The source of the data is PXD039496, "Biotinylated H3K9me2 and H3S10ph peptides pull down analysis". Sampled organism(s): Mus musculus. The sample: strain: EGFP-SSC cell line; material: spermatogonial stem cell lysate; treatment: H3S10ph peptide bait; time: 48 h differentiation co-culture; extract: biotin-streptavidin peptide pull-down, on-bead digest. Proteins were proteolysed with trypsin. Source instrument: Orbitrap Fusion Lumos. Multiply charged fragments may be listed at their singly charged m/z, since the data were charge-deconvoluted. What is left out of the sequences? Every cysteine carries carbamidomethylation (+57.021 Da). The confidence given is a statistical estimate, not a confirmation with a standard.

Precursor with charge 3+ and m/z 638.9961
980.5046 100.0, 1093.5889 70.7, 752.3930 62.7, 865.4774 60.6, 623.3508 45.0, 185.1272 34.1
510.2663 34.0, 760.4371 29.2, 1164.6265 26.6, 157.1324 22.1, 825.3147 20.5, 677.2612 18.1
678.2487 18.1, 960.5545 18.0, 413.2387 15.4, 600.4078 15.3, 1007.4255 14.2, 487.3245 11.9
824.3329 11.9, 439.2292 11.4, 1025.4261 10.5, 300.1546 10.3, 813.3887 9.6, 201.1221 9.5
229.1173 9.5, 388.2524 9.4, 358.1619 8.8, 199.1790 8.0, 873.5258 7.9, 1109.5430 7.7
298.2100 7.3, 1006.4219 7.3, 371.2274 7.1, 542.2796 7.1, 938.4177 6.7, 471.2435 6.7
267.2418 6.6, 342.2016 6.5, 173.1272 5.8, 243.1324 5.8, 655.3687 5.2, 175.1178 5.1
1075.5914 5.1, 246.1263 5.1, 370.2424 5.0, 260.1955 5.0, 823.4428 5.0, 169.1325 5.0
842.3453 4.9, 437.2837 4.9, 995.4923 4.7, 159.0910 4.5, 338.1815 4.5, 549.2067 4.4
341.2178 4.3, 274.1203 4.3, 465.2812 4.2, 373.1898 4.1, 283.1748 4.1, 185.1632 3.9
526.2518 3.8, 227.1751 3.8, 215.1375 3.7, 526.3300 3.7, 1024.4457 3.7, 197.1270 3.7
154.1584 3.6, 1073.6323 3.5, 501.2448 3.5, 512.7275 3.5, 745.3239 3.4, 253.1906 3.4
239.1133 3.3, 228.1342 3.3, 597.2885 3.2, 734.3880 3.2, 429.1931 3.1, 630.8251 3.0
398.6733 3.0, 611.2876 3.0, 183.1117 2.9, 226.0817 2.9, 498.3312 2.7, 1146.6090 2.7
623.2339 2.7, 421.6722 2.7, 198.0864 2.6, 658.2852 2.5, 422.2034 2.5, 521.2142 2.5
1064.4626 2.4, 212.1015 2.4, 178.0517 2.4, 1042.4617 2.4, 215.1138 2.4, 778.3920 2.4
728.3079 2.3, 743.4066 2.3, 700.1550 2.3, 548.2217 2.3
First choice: QNDAHEFLSLCLVQLK
Reliability: confident, 99%
Modified residues: only the fixed ones
Molecular formula: C84H135N23O26S
Cleavages seen: 8 of 15
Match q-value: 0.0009
Residues the ladder does not order: Q1-F7, L15-K16
Annotation: 260.1955 y2, 388.2524 y3, 487.3245 y4, 600.4078 y5, 760.4371 y6, 873.5258 y7, 960.5545 y8, 1073.6323 y9, 842.3453 b7, 421.6722 b7++, 1042.4617 b9, 658.2852 b11++, 370.2424 y3-H2O, 371.2274 y3-NH3, 743.4066 y6-NH3, 226.0817 b2-NH3, 548.2217 b5-H2O, 549.2067 b5-NH3, 677.2612 b6-H2O, 678.2487 b6-NH3, 824.3329 b7-H2O, 825.3147 b7-NH3, 938.4177 b8-NH3, 1024.4457 b9-H2O, 1025.4261 b9-NH3, 512.7275 b9-H2O++, 215.1138 a2, 341.2178 LVQ internal, 373.1898 CLV internal, 501.2448 CLVQ internal